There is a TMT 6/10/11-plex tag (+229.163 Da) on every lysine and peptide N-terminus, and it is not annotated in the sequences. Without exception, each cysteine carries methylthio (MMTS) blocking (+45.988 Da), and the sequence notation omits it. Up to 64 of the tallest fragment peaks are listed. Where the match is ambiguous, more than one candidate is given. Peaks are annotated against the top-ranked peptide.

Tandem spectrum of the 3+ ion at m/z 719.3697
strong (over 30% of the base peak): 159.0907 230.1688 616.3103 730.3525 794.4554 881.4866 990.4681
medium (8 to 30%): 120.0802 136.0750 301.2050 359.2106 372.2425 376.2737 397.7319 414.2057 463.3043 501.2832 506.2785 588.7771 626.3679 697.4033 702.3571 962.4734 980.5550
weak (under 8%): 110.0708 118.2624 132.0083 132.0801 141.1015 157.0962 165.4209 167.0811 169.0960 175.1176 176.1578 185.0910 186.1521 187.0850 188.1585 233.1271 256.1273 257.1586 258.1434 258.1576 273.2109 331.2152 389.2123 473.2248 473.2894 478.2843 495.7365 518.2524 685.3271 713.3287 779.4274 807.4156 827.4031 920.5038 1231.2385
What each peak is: 376.2737 [y_1], 463.3043 [y_2], 626.3679 [y_3], 697.4033 [y_4], 794.4554 [y_5], 397.7319 [y_5^2], 881.4866 [y_6], 980.5550 [y_7], 301.2050 [b_1], 372.2425 [b_2], 501.2832 [b_3], 616.3103 [b_4], 730.3525 [b_5], 827.4031 [b_6], 990.4681 [b_7], 713.3287 [b_5-17], 273.2109 [a_1], 473.2894 [a_3], 702.3571 [a_5], 962.4734 [a_7], 141.1015 [PA-28 internal], 157.0962 [SP-28 internal], 167.0811 [SP-18 internal], 169.0960 [PA internal], 185.0910 [SP internal], 256.1273 [SPA internal], 136.0750 [immonium Y], 159.0907 [immonium W], 230.1688 [intact tag]
First choice: AAEDNPYWVSPAYSK
Estimated probability: 99%
Modified residues: only the fixed ones
Precursor mass error: -5.5 ppm
Cleavages seen: 14 of 14
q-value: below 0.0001
Measured neutral mass: 2155.087 Da
Residues the ladder does not order: none

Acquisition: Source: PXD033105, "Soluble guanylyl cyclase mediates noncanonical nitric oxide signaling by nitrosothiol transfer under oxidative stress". Organisms in this study: Mus musculus and Rattus norvegicus. Proteins were cut into peptides with trypsin. Acquisition instrument: Q Exactive HF.